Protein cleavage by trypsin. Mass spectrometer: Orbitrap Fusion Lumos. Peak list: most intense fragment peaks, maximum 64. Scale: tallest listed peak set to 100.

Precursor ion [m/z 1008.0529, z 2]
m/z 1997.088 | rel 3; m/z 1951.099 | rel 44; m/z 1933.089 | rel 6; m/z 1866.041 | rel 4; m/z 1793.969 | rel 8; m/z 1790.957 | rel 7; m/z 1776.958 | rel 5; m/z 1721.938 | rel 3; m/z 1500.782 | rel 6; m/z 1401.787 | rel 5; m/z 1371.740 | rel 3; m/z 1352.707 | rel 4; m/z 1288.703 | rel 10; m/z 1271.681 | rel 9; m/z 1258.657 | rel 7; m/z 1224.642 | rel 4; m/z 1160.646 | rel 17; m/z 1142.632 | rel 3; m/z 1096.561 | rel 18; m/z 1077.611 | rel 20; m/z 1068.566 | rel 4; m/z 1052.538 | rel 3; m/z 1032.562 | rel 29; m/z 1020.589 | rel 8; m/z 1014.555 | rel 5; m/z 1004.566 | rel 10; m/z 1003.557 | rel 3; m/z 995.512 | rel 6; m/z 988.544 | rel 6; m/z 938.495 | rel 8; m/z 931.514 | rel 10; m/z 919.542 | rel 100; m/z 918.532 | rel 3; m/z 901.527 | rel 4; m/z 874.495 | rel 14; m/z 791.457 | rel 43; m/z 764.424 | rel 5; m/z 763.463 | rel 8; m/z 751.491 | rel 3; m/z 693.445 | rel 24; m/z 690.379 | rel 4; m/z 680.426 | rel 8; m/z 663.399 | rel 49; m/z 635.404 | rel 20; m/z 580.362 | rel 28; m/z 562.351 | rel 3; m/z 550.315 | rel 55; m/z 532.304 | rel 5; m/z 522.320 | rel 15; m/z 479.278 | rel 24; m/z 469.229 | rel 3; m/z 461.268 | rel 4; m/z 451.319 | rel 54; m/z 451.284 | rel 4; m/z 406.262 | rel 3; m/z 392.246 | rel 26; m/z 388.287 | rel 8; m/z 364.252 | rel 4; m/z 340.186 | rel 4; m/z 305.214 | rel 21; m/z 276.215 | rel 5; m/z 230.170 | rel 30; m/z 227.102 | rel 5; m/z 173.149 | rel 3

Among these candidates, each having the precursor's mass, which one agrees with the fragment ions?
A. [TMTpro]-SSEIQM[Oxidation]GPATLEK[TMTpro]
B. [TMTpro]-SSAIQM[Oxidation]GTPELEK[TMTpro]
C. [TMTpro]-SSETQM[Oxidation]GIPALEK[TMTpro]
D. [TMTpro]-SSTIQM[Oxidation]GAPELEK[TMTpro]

Best fit: B
b and y ions matched in the spectrum: 5 for A, 16 for B, 5 for C and 7 for D.

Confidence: confident
Peak labels: 227.10: internal PE, 305.21: cleaved tag, 340.19: internal PEL, 364.25: a1, 392.25: b1, 451.28: a2, 451.32: y1, 461.27: b2-H2O, 469.23: internal PELE, 479.28: b2, 522.32: a3, 532.30: b3-H2O, 550.32: b3, 562.35: y2-H2O, 580.36: y2, 635.40: a4, 663.40: b4, 693.45: y3, 763.46: a5, 791.46: b5, 874.50: b6-CH4SO, 901.53: y5-H2O, 919.54: y5, 931.51: b7-CH4SO, 938.50: b6, 995.51: b7, 1003.56: y6-NH3, 1020.59: y6, 1032.56: b8-CH4SO, 1068.57: a8, 1077.61: y7, 1096.56: b8, 1160.65: y8-CH4SO, 1224.64: y8, 1258.66: b10-CH4SO, 1288.70: y9-CH4SO, 1352.71: y9, 1371.74: b11-CH4SO, 1401.79: y10-CH4SO, 1500.78: b12-CH4SO